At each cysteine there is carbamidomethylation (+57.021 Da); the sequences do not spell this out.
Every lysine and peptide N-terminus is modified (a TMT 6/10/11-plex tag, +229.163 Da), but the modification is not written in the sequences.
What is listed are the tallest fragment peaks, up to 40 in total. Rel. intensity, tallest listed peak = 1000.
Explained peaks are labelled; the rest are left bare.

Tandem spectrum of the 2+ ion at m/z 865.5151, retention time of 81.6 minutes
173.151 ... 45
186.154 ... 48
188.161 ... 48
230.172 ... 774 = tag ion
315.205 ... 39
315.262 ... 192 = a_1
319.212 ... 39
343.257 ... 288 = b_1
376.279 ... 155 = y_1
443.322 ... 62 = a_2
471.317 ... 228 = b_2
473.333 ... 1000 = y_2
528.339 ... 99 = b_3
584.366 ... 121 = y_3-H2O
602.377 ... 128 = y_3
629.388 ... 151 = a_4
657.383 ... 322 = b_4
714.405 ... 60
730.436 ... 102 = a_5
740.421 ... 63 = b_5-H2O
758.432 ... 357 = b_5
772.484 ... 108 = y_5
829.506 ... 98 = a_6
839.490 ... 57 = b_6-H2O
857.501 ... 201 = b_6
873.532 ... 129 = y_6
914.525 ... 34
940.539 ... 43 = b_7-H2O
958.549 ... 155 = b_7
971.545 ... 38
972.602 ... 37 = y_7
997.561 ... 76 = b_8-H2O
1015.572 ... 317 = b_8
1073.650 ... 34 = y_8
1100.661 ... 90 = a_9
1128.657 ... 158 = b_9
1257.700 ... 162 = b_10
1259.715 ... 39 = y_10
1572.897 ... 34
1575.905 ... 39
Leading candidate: LQGETVTGIEPK (0.99)
Theoretical neutral mass: 1729.0027 Da | Intensity explained: 93% | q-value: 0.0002 | Source protein: NADH-quinone oxidoreductase subunit D (nuoD, Q24UB8) | Location: 33-44 | Measured neutral mass: 1729.016 Da

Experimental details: The sample was obtained from Desulfitobacterium hafniense DCB-2. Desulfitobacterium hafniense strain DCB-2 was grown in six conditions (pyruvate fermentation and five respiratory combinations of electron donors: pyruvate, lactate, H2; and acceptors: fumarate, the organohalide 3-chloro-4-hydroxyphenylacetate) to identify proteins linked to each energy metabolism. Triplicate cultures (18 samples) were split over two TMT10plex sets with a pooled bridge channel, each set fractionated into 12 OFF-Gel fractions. Sample conditions: strain: DCB-2; material: cells; extract: OFF-Gel peptide fraction; fraction: 02. Proteins were subjected to digestion with trypsin. Mass spectrometer Orbitrap Fusion Lumos, fragmentation HCD.